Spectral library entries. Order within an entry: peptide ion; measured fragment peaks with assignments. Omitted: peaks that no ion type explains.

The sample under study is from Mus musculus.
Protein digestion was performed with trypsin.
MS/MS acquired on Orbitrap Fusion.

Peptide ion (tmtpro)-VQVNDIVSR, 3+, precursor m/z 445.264
1) Masse 404.284 Int. 999 [b1]
2) Masse 532.343 Int. 712 [b2]
3) Masse 361.220 Int. 390 [y3]
4) Masse 474.305 Int. 384 [y4]
5) Masse 175.119 Int. 321 [y1]
6) Masse 305.215 Int. 291 [whole tag]
7) Masse 376.289 Int. 274 [a1]
8) Masse 589.333 Int. 223 [y5]
9) Masse 245.125 Int. 195 [y2-NH3]
10) Masse 703.375 Int. 191 [y6]
11) Masse 262.152 Int. 143 [y2]
12) Masse 201.124 Int. 114 [int. DI-CO]
13) Masse 229.119 Int. 104 [int. DI]
14) Masse 230.078 Int. 91 [int. ND]
15) Masse 631.410 Int. 85 [b3]
16) Masse 329.147 Int. 80 [int. VND]
17) Masse 344.193 Int. 75 [y3-NH3]
18) Masse 343.163 Int. 74 [int. NDI]
19) Masse 504.349 Int. 73 [a2]
20) Masse 202.082 Int. 67 [int. ND-CO]
21) Masse 187.108 Int. 59 [int. VS]
22) Masse 158.093 Int. 54 [y1-NH3]
How sure: 0.99

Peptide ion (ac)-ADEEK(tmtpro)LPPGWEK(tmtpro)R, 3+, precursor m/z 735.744
1) Masse 1173.674 Int. 999 [y7]
2) Masse 919.472 Int. 410 [b5]
3) Masse 1076.623 Int. 283 [y6]
4) Masse 305.215 Int. 258 [whole tag]
5) Masse 587.340 Int. 254 [y7^2+]
6) Masse 245.078 Int. 208 [int. DE]
7) Masse 1156.654 Int. 145 [y7-NH3]
8) Masse 1032.556 Int. 144 [b6]
9) Masse 979.569 Int. 140 [y5]
10) Masse 175.119 Int. 139 [y1]
11) Masse 562.354 Int. 128 [int. EK(tmtpro)]
12) Masse 1014.540 Int. 123 [b6-H2O]
13) Masse 229.083 Int. 118 [b2]
14) Masse 1286.757 Int. 96 [y8]
15) Masse 1155.662 Int. 89 [y7-H2O]
16) Masse 358.126 Int. 89 [b3]
17) Masse 1004.564 Int. 82 [a6]
18) Masse 304.215 Int. 76 [y2^2+]
19) Masse 1059.594 Int. 70 [y6-NH3]
20) Masse 607.425 Int. 59 [y2]
How sure: 0.99

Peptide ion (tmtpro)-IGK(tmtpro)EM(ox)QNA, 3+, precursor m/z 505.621
1) Masse 518.837 Int. 999 [b4^2+]
2) Masse 454.316 Int. 815 [b3^2+]
3) Masse 418.299 Int. 281 [b1]
4) Masse 305.215 Int. 242 [whole tag]
5) Masse 390.305 Int. 135 [a1]
6) Masse 592.355 Int. 131 [b5^2+]
7) Masse 490.332 Int. 130 [int. GK(tmtpro)]
8) Masse 475.321 Int. 116 [b2]
9) Masse 259.075 Int. 103 [int. EM(ox)-H2O]
10) Masse 187.072 Int. 98 [y2-NH3]
11) Masse 204.098 Int. 75 [y2]
12) Masse 619.374 Int. 67 [int. GK(tmtpro)E]
13) Masse 314.147 Int. 52 [y3-H2O]
14) Masse 276.102 Int. 49 [int. M(ox)Q]
15) Masse 277.086 Int. 43 [int. EM(ox)]
16) Masse 509.832 Int. 38 [b4-H2O^2+]
How sure: 0.99

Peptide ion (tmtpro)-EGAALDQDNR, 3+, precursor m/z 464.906
1) Masse 562.317 Int. 999 [b3]
2) Masse 289.162 Int. 652 [y2]
3) Masse 633.354 Int. 538 [b4]
4) Masse 491.280 Int. 535 [b2]
5) Masse 647.276 Int. 451 [y5]
6) Masse 532.249 Int. 310 [y4]
7) Masse 272.136 Int. 270 [y2-NH3]
8) Masse 534.322 Int. 255 [a3]
9) Masse 434.258 Int. 191 [b1]
10) Masse 175.119 Int. 183 [y1]
11) Masse 515.222 Int. 177 [y4-NH3]
12) Masse 404.190 Int. 127 [y3]
13) Masse 605.360 Int. 115 [a4]
14) Masse 760.360 Int. 106 [y6]
15) Masse 630.248 Int. 92 [y5-NH3]
16) Masse 305.214 Int. 70 [whole tag]
17) Masse 629.263 Int. 45 [y5-H2O]
18) Masse 831.393 Int. 42 [y7]
19) Masse 244.093 Int. 41 [int. DQ]
20) Masse 158.093 Int. 38 [y1-NH3]
21) Masse 112.087 Int. 30 [imm R-NH3]
22) Masse 145.083 Int. 26 [y2^2+]
How sure: 0.99

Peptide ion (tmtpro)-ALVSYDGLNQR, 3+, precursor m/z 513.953
1) Masse 489.337 Int. 999 [b2]
2) Masse 376.253 Int. 783 [b1]
3) Masse 136.076 Int. 729 [imm Y]
4) Masse 587.328 Int. 669 [y5]
5) Masse 702.355 Int. 424 [y6]
6) Masse 588.406 Int. 280 [b3]
7) Masse 675.438 Int. 233 [b4]
8) Masse 417.221 Int. 188 [y3]
9) Masse 657.428 Int. 169 [b4-H2O]
10) Masse 461.342 Int. 143 [a2]
11) Masse 865.418 Int. 139 [y7]
12) Masse 305.215 Int. 136 [whole tag]
13) Masse 952.453 Int. 131 [y8]
14) Masse 348.257 Int. 110 [a1]
15) Masse 175.119 Int. 109 [y1]
16) Masse 560.410 Int. 89 [a3]
17) Masse 286.152 Int. 87 [y2-NH3]
18) Masse 400.194 Int. 73 [y3-NH3]
19) Masse 570.302 Int. 54 [y5-NH3]
How sure: 0.99